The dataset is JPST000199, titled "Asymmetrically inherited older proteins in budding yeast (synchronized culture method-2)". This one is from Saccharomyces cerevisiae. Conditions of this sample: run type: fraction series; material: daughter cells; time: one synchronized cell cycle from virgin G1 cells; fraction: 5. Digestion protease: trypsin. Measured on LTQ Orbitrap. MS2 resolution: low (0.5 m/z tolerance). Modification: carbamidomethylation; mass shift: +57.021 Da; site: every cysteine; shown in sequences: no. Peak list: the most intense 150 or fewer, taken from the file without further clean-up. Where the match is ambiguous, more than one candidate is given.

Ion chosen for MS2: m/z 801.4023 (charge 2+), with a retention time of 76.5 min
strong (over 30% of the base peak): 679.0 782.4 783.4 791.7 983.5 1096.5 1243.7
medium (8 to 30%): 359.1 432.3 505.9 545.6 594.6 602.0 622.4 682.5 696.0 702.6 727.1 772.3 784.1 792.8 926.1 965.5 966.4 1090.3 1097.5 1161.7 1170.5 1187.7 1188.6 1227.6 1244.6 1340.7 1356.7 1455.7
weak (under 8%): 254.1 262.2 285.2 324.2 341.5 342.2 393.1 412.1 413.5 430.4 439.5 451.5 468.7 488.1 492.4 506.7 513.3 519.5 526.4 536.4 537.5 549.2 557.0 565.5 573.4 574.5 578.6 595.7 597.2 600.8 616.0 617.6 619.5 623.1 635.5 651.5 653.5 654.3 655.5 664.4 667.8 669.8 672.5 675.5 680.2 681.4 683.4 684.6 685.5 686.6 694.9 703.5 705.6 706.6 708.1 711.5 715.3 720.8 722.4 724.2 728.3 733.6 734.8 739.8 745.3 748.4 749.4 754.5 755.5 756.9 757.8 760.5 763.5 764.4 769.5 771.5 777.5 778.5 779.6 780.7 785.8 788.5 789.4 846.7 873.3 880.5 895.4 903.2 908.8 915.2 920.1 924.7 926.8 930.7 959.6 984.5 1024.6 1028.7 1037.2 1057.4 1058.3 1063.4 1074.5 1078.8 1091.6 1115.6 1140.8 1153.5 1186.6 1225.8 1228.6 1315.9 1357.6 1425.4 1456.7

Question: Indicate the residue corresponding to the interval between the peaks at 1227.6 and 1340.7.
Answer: The separation is 113.1, consistent with leucine or isoleucine (L/I) at residue mass 113.1.

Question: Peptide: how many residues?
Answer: 14 residues.

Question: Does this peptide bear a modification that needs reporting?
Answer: The answer is no.

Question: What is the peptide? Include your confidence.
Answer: NMIFIGEDHIGIDK
ID confidence: 99%

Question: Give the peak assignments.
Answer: 983.5 = y9; 1243.7 = y11; 1096.5 = y10; 679.0 = y12 2+; 359.1 = b3; 1340.7 = b12; 682.5 = y6; 1170.5 = b10; 1356.7 = y12; 545.6 = y5; 965.5 = y9-H2O; 1455.7 = b13; 432.3 = y4; 1244.6 = y11 M+1; 1097.5 = y10 M+1; 1227.6 = b11; 622.4 = y11 2+; 984.5 = y9 M+1; 619.5 = b5; 1153.5 = b10-NH3; 1456.7 = b13 M+1; 342.2 = b3-NH3; 683.4 = y6 M+1; 1228.6 = b11 M+1; 1357.6 = y12 M+1; 262.2 = y2; 664.4 = y6-H2O

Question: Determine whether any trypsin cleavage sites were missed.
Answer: Zero missed sites.

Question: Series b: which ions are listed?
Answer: b3, b5, b10, b11, b12 and b13.

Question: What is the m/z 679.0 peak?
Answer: At m/z 679.0 the ion is y12 2+, which denotes the last 12 residues (IFIGEDHIGIDK), charge 2+.